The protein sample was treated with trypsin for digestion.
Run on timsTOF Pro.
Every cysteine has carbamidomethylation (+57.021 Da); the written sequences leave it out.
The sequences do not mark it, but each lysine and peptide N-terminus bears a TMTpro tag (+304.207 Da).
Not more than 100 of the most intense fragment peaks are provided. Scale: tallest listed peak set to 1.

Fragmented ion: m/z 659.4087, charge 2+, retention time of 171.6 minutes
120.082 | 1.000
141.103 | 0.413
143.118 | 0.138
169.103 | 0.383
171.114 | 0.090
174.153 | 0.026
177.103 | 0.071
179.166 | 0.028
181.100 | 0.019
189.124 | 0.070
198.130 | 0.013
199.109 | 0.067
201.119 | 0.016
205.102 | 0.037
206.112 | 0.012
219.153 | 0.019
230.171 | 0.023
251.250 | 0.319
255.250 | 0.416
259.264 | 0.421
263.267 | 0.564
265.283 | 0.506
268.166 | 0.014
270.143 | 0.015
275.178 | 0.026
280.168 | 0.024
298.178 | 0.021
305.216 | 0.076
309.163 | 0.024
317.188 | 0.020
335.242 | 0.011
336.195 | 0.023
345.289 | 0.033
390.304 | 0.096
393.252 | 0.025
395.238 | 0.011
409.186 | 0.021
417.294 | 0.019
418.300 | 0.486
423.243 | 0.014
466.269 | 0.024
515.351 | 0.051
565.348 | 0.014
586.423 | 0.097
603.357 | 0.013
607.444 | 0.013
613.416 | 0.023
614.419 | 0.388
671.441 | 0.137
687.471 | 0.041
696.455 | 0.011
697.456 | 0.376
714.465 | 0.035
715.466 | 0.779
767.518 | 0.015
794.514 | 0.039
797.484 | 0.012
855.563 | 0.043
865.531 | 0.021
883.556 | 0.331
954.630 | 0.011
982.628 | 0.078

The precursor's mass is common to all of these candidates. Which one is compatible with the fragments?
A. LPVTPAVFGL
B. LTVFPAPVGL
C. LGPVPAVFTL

(A)
b and y ion matches: 9 for A, 2 for B and 2 for C.

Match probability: 0.99
Fragment annotation: immonium F (120.082), b4 (715.466), b1 (418.300), b3 (614.419), b4-H2O (697.456), b6 (883.556), a3 (586.423), a1 (390.304), y2-H2O (171.114), b7 (982.628), whole tag (305.216), y2 (189.124), int TP (199.109), b2 (515.351), a6 (855.563), a4 (687.471), b5-H2O (794.514), int PVT-H2O (280.168), int PVTPA (466.269), y3 (336.195), b6-H2O (865.531), int PVT (298.178), int TPA (270.143), int PAV (268.166), y6 (603.357), a7 (954.630)